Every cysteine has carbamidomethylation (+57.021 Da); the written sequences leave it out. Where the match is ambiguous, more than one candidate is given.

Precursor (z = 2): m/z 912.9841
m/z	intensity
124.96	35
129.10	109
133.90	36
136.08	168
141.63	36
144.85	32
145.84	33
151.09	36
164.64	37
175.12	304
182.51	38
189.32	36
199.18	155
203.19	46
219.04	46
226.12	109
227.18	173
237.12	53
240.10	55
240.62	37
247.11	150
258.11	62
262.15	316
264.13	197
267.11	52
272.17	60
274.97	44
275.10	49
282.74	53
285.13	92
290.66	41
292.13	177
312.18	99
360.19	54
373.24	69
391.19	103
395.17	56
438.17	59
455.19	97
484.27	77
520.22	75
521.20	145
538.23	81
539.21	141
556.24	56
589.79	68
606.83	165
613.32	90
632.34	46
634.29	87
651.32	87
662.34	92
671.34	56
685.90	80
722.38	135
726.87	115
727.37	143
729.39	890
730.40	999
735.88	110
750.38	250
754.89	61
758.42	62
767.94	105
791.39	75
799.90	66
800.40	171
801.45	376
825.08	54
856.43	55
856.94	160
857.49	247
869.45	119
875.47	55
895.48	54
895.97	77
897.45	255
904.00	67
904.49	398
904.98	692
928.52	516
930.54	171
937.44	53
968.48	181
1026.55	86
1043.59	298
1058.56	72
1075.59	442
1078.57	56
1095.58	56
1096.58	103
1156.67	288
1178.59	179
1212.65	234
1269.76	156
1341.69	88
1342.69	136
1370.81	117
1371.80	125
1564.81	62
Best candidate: LLEQEHFAKPQIESR
Certainty: near certain
Calculated mass: 1823.9530 Da
Precursor error: +0.4 ppm
Matched intensity: 44%
Cleavages seen: 11 of 14
Observed mass: 1823.954 Da
Assignments:
m/z 175.12: y1
m/z 262.15: y2
m/z 391.19: y3
m/z 632.34: y5
m/z 729.39: y6
m/z 857.49: y7
m/z 928.52: y8
m/z 1075.59: y9
m/z 1212.65: y10
m/z 606.83: y10++
m/z 1341.69: y11
m/z 671.34: y11++
m/z 799.90: y13++
m/z 227.18: b2
m/z 484.27: b4
m/z 613.32: b5
m/z 750.38: b6
m/z 897.45: b7
m/z 968.48: b8
m/z 1096.58: b9
m/z 1058.56: y9-NH3
m/z 662.34: y11-H2O++
m/z 726.87: y12-NH3++
m/z 791.39: y13-NH3++
m/z 1078.57: b9-H2O
m/z 199.18: a2
m/z 722.38: a6
m/z 869.45: a7
m/z 226.12: internal PQ
m/z 240.10: internal EQ-H2O
m/z 258.11: internal EQ
m/z 267.11: internal EH
m/z 285.13: internal HF
m/z 395.17: internal QEH
m/z 727.37: y12-NH3++ 13C
m/z 1342.69: y11 13C

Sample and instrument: Enzyme used for proteolysis: trypsin. Mass spectrometer: Orbitrap Fusion.